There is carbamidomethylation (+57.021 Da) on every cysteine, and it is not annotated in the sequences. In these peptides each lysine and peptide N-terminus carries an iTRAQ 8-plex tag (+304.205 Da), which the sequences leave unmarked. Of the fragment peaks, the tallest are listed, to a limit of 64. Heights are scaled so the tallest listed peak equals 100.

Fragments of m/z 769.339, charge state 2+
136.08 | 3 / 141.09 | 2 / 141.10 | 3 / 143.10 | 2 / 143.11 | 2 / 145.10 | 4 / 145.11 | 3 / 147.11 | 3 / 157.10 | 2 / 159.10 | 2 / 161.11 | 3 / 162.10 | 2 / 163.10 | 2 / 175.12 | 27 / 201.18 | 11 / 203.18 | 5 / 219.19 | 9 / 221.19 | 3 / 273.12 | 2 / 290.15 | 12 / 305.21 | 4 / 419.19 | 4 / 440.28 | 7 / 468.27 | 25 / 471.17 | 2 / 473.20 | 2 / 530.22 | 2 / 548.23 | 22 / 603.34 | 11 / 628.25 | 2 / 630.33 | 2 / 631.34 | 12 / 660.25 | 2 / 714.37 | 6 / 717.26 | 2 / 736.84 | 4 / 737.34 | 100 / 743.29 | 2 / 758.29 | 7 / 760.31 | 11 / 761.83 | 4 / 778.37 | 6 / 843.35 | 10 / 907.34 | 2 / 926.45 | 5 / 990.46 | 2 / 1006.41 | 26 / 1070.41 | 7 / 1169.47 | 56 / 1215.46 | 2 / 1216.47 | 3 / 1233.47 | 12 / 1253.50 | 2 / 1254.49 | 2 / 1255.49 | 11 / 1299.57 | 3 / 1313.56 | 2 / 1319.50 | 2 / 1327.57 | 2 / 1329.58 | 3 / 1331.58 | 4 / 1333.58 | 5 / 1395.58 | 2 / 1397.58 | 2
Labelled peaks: y1 +R 175.12, y2 +D 290.15, y3 +E 419.19, y4 +E 548.23, y6 +PD 760.31, y7 +M(ox) 907.34, y8 +Y 1070.41, b1 +Y 468.27, b2 +Y 631.34, b3 +M(ox) 778.37, b5 +PD 990.46, y2-NH3 273.12, y4-H2O 530.22, y6-NH3 743.29, y7-CH4SO 843.35, y8-CH4SO 1006.41, b3-CH4SO 714.37, b5-CH4SO 926.45, b8-CH4SO 1299.57, a1 440.28, a2 603.34, prec-CH4SO^2+ 737.34, internal-PDEE 471.17, Imm-Y 136.08, intact tag 305.21
Candidate peptides:
- YYM(ox)PDEEDR	99%
Chemical formula: C59[13C]7H96N15[15N]O24S
Backbone bonds with an ion: 7 of 8
Residues the ladder does not order: P4-D5

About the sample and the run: organism=Phaeodactylum tricornutum. Sample details: material: cells; fraction: fraction 1. MS used: LTQ Orbitrap Velos.